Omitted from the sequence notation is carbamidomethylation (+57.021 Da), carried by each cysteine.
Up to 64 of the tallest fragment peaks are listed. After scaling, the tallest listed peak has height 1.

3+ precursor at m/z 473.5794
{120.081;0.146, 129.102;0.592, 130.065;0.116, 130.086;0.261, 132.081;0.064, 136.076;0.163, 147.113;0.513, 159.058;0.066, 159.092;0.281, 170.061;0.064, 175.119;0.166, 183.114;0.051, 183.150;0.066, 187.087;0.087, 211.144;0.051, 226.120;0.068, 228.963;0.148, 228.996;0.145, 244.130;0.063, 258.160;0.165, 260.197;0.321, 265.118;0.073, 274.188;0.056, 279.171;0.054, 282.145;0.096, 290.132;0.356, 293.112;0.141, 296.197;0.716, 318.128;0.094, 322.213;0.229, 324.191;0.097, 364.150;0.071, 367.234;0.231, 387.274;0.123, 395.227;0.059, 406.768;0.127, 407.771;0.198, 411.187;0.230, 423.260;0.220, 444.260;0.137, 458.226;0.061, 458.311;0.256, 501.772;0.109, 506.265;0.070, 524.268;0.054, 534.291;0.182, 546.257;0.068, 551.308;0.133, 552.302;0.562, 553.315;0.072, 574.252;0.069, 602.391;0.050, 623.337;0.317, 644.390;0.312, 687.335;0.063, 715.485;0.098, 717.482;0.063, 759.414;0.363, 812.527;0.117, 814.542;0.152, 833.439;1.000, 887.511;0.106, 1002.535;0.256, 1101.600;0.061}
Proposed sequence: MWVDKDWALVR (confidence 99%)
Molecular formula: C66H99N17O16S
Calculated monoisotopic mass: 1417.7176 Da
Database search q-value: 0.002
Precursor neutral mass: 1417.716 Da
Assigned peaks: 159.092 [immonium W], 175.119 [y1], 274.188 [y2], 290.132 [a2], 318.128 [b2], 387.274 [y3], 444.260 [y7++], 458.226 [int VDKD], 458.311 [y4], 501.772 [y8++], 551.308 [y9++], 644.390 [y5], 759.414 [y6], 887.511 [y7], 1002.535 [y8], 1101.600 [y9]

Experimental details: Sample details: organism: Metallosphaera javensis and Candidatus Micrarchaeota ARM-1; material: whole cells; treatment: co-culture with symbiont ARM-1. Proteolysis was carried out with trypsin. The instrument was Orbitrap Exploris 480, and the fragmentation method was HCD.